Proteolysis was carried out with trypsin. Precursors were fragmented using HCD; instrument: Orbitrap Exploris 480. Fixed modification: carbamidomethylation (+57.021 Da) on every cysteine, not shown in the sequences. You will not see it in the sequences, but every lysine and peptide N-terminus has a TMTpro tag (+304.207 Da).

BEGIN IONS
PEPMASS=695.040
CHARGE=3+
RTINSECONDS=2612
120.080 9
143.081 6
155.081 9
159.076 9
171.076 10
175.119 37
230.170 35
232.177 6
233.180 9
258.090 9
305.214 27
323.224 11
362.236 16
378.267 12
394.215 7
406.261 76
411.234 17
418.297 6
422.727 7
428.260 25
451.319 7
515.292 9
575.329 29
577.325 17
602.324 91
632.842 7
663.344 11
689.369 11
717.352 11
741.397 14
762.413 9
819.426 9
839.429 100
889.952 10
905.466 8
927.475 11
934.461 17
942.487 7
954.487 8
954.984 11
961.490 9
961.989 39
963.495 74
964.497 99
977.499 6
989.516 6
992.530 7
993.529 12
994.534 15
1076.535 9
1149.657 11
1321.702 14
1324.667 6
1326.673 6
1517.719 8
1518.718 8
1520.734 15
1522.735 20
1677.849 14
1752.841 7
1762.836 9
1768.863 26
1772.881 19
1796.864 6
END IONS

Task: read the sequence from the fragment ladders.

Precursor m/z = 695.040, charge = 3+, neutral mass = 2082.098 Da.

y series, reading in from the C-terminus, initial value water plus a proton (19.018):
y1 175.119: +156.101 = R
y? 428.260: +253.141 = maybe P + R; order not shown
y? 515.292: +87.032 = S
y? 602.324: +87.032 = S
y? 717.352: +115.028 = D
y? 1149.657: +432.305 = K(+304.21)
y? 1321.702: +172.045 = maybe D + G; order not shown
y? 1677.849: +356.147 = an unresolved gap
MH+ exceeds the last y ion by 405.26, corresponding to T with the terminal +304.21

b ladder, read from the N-terminal end, beginning with a proton (1.007):
b1 406.261: +405.254 = T with the terminal +304.21
b3 663.344: +257.083 = maybe C(+57.02) + P, or E + Q; order not shown
b4 762.413: +99.069 = V
b5 819.426: +57.013 = G
b6 934.461: +115.035 = D

Sequence with mass gaps: T(257.083 Da)VGDKDSS(253.141 Da)R.

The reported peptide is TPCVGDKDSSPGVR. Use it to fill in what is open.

257.083 Da is PC[Carbamidomethyl], whose residues add up to 257.083.
253.141 Da is PGV, whose residues add up to 253.143.
The peptide's calculated mass is 2082.102 Da.

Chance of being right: 99%
Peak identities:
PG internal: 155.08
y1: 175.12
PC internal: 258.09
intact tag: 305.21
a1: 378.27
b1: 406.26
y4-NH3: 411.23
y4: 428.26
y5: 515.29
y8++: 575.33
y6: 602.32
y9++: 632.84
b3: 663.34
parent-NH3+++: 689.37
y7: 717.35
b8++: 741.40
b4: 762.41
b5: 819.43
y13++: 839.43
b12++: 905.47
b6: 934.46
y8: 1149.66
y10: 1321.70
y13: 1677.85